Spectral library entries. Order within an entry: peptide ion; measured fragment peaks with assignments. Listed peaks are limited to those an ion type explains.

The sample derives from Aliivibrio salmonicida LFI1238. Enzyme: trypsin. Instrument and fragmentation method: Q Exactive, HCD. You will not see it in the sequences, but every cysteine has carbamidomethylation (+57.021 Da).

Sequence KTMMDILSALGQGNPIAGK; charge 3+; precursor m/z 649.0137
143.118 ... 0.128 <internal-LG-CO>
147.113 ... 0.227 <y1>
157.134 ... 0.160 <internal-AL-CO>
171.113 ... 0.116 <internal-LG>
173.128 ... 0.120 <internal-LS-CO>
183.113 ... 0.177 <internal-LS-H2O>
183.149 ... 0.328 <internal-PI-CO>
185.128 ... 0.139 <internal-AL>
186.087 ... 0.191 <internal-GQ>
186.124 ... 0.109 <y2-H2O>
187.108 ... 0.072 <y2-NH3>
199.180 ... 0.238 <internal-IL-CO>
201.123 ... 0.296 <internal-LS>
204.134 ... 0.417 <y2>
211.144 ... 0.211 <internal-PI>
227.175 ... 0.119 <internal-IL>
229.118 ... 0.193 <internal-DI>
269.125 ... 0.100 <internal-GNP>
275.171 ... 0.633 <y3>
282.181 ... 0.146 <internal-PIA>
299.171 ... 0.067 <internal-LGQ>
342.201 ... 0.073 <internal-DIL>
451.727 ... 0.173 <b8-H2O++>
485.308 ... 0.820 <y5>
589.249 ... 0.082 <b5-H2O>
599.352 ... 0.104 <y6>
607.257 ... 0.265 <b5>
656.372 ... 0.603 <y7>
720.341 ... 0.520 <b6>
767.405 ... 0.167 <y8-NH3>
784.432 ... 0.140 <y8>
824.428 ... 0.129 <y9-NH3>
833.428 ... 0.185 <b7>
841.452 ... 1.000 <y9>
902.447 ... 0.298 <b8-H2O>
920.457 ... 0.144 <b8>
954.537 ... 0.146 <y10>
973.484 ... 0.192 <b9-H2O>
991.495 ... 0.476 <b9>
How sure: 0.99

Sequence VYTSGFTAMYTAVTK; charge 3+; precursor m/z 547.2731
120.081 ... 0.592 <F immonium>
129.102 ... 0.238 <y1-H2O>
130.086 ... 0.148 <y1-NH3>
136.076 ... 1.000 <Y immonium>
145.097 ... 0.079 <internal-TA-CO>
147.113 ... 0.309 <y1>
161.092 ... 0.068 <internal-TS-CO>
171.076 ... 0.188 <internal-TS-H2O>
173.092 ... 0.118 <internal-TA>
177.102 ... 0.126 <internal-GF-CO>
189.087 ... 0.185 <internal-TS>
201.123 ... 0.095 <y4-NH3++>
205.097 ... 0.086 <internal-GF>
230.150 ... 0.085 <y2-H2O>
235.144 ... 0.455 <a2>
237.123 ... 0.085 <internal-YT-CO>
247.107 ... 0.127 <internal-YT-H2O>
248.160 ... 0.425 <y2>
263.139 ... 0.153 <b2>
265.118 ... 0.104 <internal-YT>
272.160 ... 0.096 <internal-TAV>
292.129 ... 0.075 <internal-SGF>
318.145 ... 0.181 <internal-YTA-H2O>
336.155 ... 0.091 <internal-YTA>
347.229 ... 0.193 <y3>
418.266 ... 0.155 <y4>
435.224 ... 0.064 <internal-YTAV>
519.314 ... 0.326 <y5>
664.368 ... 0.065 <y6-H2O>
682.376 ... 0.491 <y6>
738.346 ... 0.065 <b7-H2O>
813.416 ... 0.266 <y7>
884.454 ... 0.122 <y8>
How sure: 0.99

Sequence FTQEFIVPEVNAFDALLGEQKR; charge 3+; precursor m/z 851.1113
175.119 ... 0.196 <y1>
199.107 ... 0.246 <internal-PE-CO>
212.103 ... 0.093 <internal-TQ-H2O>
221.128 ... 0.170 <a2>
227.102 ... 0.693 <internal-PE>
230.113 ... 0.259 <internal-TQ>
231.112 ... 0.269 <b2-H2O>
233.164 ... 0.189 <internal-FI-CO>
240.097 ... 0.125 <internal-QE-H2O>
249.123 ... 0.205 <b2>
258.108 ... 0.313 <internal-QE>
261.159 ... 0.205 <internal-FI>
277.118 ... 0.290 <internal-EF>
303.214 ... 0.058 <y2>
326.170 ... 0.491 <internal-VPE>
341.145 ... 0.059 <internal-TQE-H2O>
359.154 ... 0.105 <internal-TQE>
359.171 ... 0.212 <b3-H2O>
372.191 ... 0.074 <internal-EFI-H2O>
377.181 ... 0.118 <b3>
387.166 ... 0.076 <internal-QEF-H2O>
390.202 ... 0.167 <internal-EFI>
405.176 ... 0.244 <internal-QEF>
431.272 ... 0.167 <y3>
440.213 ... 0.203 <internal-PEVN>
478.229 ... 0.056 <a4>
488.213 ... 0.090 <b4-H2O>
506.224 ... 0.244 <b4>
511.251 ... 0.188 <internal-PEVNA>
518.260 ... 0.061 <internal-QEFI>
560.313 ... 0.064 <y4>
600.307 ... 0.061 <y5-NH3>
617.335 ... 0.571 <y5>
653.292 ... 0.085 <b5>
681.361 ... 0.065 <y12++>
730.419 ... 0.360 <y6>
730.895 ... 0.132 <y13++>
835.432 ... 0.126 <y15-NH3++>
843.503 ... 0.194 <y7>
843.943 ... 1.000 <y15++>
847.432 ... 0.059 <b7-H2O>
893.477 ... 0.334 <y16++>
914.540 ... 0.470 <y8>
1029.568 ... 0.417 <y9>
1176.636 ... 0.443 <y10>
1247.673 ... 0.226 <y11>
1361.716 ... 0.382 <y12>
1460.785 ... 0.153 <y13>
1589.827 ... 0.060 <y14>
1686.879 ... 0.419 <y15>
How sure: 0.99

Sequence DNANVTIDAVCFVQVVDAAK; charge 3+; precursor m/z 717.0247
159.077 ... 0.130 <internal-DA-CO>
186.087 ... 0.221 <internal-NA>
186.124 ... 0.147 <internal-NV-CO>
187.071 ... 0.202 <internal-DA>
187.144 ... 0.357 <internal-TI-CO>
200.139 ... 0.203 <y2-H2O>
201.123 ... 0.358 <y2-NH3>
212.067 ... 0.198 <b2-H2O>
213.051 ... 0.161 <b2-NH3>
214.119 ... 0.143 <internal-NV>
215.103 ... 0.126 <internal-VD>
215.139 ... 0.227 <internal-TI>
218.150 ... 0.404 <y2>
228.134 ... 0.406 <internal-VQ>
229.119 ... 0.233 <internal-ID>
230.077 ... 1.000 <b2>
260.106 ... 0.147 <internal-VC>
280.112 ... 0.539 <internal-CF-CO>
283.104 ... 0.126 <b3-H2O>
285.156 ... 0.125 <internal-ANV>
286.140 ... 0.276 <internal-DAV>
289.187 ... 0.615 <y3>
300.156 ... 0.138 <internal-IDA>
301.114 ... 0.429 <b3>
308.106 ... 0.403 <internal-CF>
327.202 ... 0.231 <internal-VQV>
330.166 ... 0.323 <internal-TID>
356.702 ... 0.131 <y7-H2O++>
375.203 ... 0.146 <internal-FVQ>
398.130 ... 0.264 <b4-NH3>
401.202 ... 0.165 <internal-TIDA>
404.214 ... 0.806 <y4>
407.175 ... 0.344 <internal-VCF>
415.158 ... 0.438 <b4>
497.199 ... 0.327 <b5-NH3>
503.283 ... 0.754 <y5>
514.226 ... 0.691 <b5>
535.234 ... 0.154 <internal-CFVQ>
597.263 ... 0.125 <b6-H2O>
598.248 ... 0.176 <b6-NH3>
602.351 ... 0.735 <y6>
615.272 ... 0.173 <b6>
710.346 ... 0.155 <b7-H2O>
712.399 ... 0.177 <y7-H2O>
713.383 ... 0.502 <y7-NH3>
730.409 ... 0.821 <y7>
829.478 ... 0.855 <y8>
897.396 ... 0.172 <b9-NH3>
914.422 ... 0.280 <b9>
976.547 ... 0.698 <y9>
1136.578 ... 0.782 <y10>
1421.708 ... 0.134 <y13>
How sure: 0.99

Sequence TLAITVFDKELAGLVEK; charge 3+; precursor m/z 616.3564
129.102 ... 0.117 <y1-H2O>
130.086 ... 0.045 <y1-NH3>
147.113 ... 0.072 <y1>
157.133 ... 0.119 <internal-LA-CO>
173.128 ... 0.088 <internal-TV-CO>
185.128 ... 0.086 <internal-LA>
187.144 ... 1.000 <a2>
197.128 ... 0.040 <b2-H2O>
201.123 ... 0.072 <internal-TV>
215.139 ... 0.325 <b2>
229.118 ... 0.024 <internal-VE>
242.149 ... 0.021 <internal-LAG>
244.129 ... 0.017 <internal-DK>
258.145 ... 0.092 <y2-H2O>
268.165 ... 0.103 <b3-H2O>
276.155 ... 0.083 <y2>
286.176 ... 0.198 <b3>
375.223 ... 0.057 <y3>
381.249 ... 0.017 <b4-H2O>
385.244 ... 0.022 <internal-AITV>
391.197 ... 0.017 <internal-FDK>
493.797 ... 0.018 <y9++>
545.329 ... 0.061 <y5>
624.845 ... 0.058 <y11++>
674.378 ... 0.031 <y12++>
674.879 ... 0.037 <y12++ 13C>
724.902 ... 0.072 <y13++>
725.404 ... 0.075 <y13++ 13C>
729.450 ... 0.057 <y7>
781.445 ... 0.040 <y14++>
816.963 ... 0.118 <y15++>
817.466 ... 0.159 <y15++ 13C>
840.483 ... 0.015 <y8-H2O>
858.493 ... 0.057 <y8>
986.586 ... 0.043 <y9>
1101.613 ... 0.064 <y10>
1248.683 ... 0.089 <y11>
1347.753 ... 0.023 <y12>
1448.802 ... 0.018 <y13>
1449.798 ... 0.021 <y13 13C>
How sure: 0.99

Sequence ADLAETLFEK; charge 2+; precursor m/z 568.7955
84.045 ... 0.033 <E-H2O immonium>
84.081 ... 0.082 <K-NH3 immonium>
86.097 ... 1.000 <L/I immonium>
88.040 ... 0.053 <D immonium>
102.055 ... 0.019 <E immonium>
120.081 ... 0.140 <F immonium>
129.102 ... 0.127 <y1-H2O>
130.086 ... 0.051 <y1-NH3>
147.113 ... 0.104 <y1>
157.133 ... 0.086 <internal-LA-CO>
159.076 ... 0.101 <a2>
185.128 ... 0.083 <internal-LA>
187.071 ... 0.164 <b2>
187.144 ... 0.022 <internal-TL-CO>
201.087 ... 0.036 <internal-AE>
201.123 ... 0.089 <internal-DL-CO>
213.087 ... 0.030 <internal-ET-H2O>
215.139 ... 0.025 <internal-TL>
229.118 ... 0.031 <internal-DL>
231.097 ... 0.014 <internal-ET>
233.164 ... 0.016 <internal-LF-CO>
258.145 ... 0.048 <y2-H2O>
261.159 ... 0.014 <internal-LF>
272.160 ... 0.019 <a3>
276.155 ... 0.057 <y2>
277.118 ... 0.026 <internal-FE>
282.144 ... 0.019 <b3-H2O>
284.123 ... 0.021 <internal-AET-H2O>
300.155 ... 0.138 <b3>
302.134 ... 0.036 <internal-AET>
326.171 ... 0.030 <internal-ETL-H2O>
344.181 ... 0.015 <internal-ETL>
371.192 ... 0.018 <b4>
415.219 ... 0.016 <internal-LAET>
423.223 ... 0.118 <y3>
491.248 ... 0.018 <internal-ETLF>
536.309 ... 0.035 <y4>
637.355 ... 0.078 <y5>
748.389 ... 0.027 <y6-H2O>
766.397 ... 0.093 <y6>
837.434 ... 0.123 <y7>
950.522 ... 0.020 <y8>
How sure: 0.99